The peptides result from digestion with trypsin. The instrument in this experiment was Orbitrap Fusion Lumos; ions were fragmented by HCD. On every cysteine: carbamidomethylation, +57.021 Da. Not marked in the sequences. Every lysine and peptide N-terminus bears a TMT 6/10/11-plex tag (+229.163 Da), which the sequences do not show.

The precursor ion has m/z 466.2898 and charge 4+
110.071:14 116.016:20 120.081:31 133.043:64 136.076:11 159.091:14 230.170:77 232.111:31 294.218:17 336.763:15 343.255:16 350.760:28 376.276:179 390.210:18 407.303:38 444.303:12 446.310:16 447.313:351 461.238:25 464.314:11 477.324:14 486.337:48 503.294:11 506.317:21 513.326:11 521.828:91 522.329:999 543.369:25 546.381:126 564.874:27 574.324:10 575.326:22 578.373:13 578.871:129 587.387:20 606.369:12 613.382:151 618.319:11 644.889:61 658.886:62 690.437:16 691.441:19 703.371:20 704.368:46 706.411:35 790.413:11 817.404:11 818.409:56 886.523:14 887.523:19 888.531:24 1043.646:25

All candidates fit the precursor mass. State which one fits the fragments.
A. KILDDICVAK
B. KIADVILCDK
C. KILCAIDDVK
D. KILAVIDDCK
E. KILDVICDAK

Selected: A, KILDDICVAK.

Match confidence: near certain, 99%
Labelled peaks:
* 376.28 = y1
* 447.31 = y2
* 546.38 = y3
* 706.41 = y4
* 294.22 = b1++
* 350.76 = b2++
* 407.30 = b3++
* 1043.65 = b5
* 522.33 = b5++
* 578.87 = b6++
* 658.89 = b7++
* 513.33 = b5-H2O++
* 133.04 = immonium C(cam)
* 230.17 = intact tag